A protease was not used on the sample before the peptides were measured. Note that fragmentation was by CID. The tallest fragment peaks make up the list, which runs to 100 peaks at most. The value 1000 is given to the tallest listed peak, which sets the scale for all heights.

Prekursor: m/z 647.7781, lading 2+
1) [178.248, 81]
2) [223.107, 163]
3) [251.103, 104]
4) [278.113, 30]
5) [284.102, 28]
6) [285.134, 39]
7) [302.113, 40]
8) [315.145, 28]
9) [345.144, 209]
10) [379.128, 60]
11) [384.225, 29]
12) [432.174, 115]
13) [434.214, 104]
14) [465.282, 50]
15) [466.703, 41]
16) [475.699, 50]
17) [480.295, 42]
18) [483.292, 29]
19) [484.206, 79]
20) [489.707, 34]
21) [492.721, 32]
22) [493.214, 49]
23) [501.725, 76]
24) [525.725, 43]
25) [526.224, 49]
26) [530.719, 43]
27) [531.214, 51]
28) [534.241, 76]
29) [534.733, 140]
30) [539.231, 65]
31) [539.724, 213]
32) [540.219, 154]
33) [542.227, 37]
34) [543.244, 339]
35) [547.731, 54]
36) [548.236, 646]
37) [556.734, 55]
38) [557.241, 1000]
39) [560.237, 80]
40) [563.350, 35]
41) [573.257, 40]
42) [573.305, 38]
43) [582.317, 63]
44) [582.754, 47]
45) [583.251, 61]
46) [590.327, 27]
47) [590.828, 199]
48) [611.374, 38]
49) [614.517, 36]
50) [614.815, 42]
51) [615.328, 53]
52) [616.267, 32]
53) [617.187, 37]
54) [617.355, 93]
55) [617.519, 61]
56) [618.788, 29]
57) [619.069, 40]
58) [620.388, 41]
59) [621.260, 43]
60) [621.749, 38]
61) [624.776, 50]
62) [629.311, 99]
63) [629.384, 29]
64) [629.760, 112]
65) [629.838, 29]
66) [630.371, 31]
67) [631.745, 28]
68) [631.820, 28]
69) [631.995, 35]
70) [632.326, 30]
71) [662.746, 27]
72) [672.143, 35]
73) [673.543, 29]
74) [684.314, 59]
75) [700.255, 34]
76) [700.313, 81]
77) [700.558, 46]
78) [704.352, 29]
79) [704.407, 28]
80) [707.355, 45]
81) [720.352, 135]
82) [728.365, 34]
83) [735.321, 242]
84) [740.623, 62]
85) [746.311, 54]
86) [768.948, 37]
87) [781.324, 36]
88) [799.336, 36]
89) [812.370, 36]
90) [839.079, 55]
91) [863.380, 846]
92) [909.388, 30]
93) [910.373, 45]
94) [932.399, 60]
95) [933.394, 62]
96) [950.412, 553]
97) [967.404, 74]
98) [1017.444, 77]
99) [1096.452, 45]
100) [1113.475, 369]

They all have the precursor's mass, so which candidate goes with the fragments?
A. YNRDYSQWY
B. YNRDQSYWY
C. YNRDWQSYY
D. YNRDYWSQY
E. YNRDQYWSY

The answer is C, YNRDWQSYY.

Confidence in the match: 0.99
Fragment assignments: 223.11 SY-CO internal, 251.10 SY internal, 278.11 b2, 302.11 DW internal, 315.15 WQ internal, 345.14 y2, 432.17 y3, 434.21 b3, 466.70 b7-H2O²⁺, 542.23 y4-H2O, 548.24 b8-H2O²⁺, 557.24 b8²⁺, 560.24 y4, 735.32 b5, 746.31 y5, 863.38 b6, 932.40 b7-H2O, 933.39 b7-H2O M+1, 950.41 b7, 1017.44 y7, 1096.45 b8-NH3, 1113.48 b8